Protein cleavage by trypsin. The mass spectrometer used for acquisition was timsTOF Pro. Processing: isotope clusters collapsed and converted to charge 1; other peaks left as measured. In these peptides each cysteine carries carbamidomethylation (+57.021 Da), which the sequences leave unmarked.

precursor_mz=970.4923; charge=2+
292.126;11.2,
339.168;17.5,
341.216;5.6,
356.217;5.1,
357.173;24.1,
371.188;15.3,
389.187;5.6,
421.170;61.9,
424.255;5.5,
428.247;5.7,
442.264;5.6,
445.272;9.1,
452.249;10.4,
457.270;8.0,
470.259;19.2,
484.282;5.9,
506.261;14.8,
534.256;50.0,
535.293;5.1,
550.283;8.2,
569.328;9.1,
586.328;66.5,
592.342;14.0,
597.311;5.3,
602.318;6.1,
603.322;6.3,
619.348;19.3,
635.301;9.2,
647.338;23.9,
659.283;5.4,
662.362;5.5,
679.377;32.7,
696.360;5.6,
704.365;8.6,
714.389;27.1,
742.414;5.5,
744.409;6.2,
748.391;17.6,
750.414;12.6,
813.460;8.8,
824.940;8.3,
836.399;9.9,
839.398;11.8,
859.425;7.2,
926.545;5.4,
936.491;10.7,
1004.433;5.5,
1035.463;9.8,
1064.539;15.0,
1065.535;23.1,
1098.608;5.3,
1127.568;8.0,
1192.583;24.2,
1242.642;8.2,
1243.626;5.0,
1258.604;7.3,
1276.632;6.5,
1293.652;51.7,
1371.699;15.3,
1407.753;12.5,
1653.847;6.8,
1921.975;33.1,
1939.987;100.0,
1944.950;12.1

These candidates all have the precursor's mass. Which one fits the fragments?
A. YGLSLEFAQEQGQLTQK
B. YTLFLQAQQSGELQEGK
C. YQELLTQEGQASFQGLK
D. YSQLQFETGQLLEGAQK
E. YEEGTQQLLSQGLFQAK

C (YQELLTQEGQASFQGLK).

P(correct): 99%
Peaks accounted for: 445.272 (y4); 592.342 (y5); 679.377 (y6); 750.414 (y7); 1064.539 (y10); 1192.583 (y11); 1293.652 (y12); 824.940 (y15^2+); 292.126 (b2); 421.170 (b3); 534.256 (b4); 647.338 (b5); 748.391 (b6); 428.247 (y4-NH3); 662.362 (y6-NH3); 1276.632 (y12-NH3); 859.425 (b7-NH3); 506.261 (a4); 619.348 (a5); 1939.987 (parent); 356.217 (internal-ELL)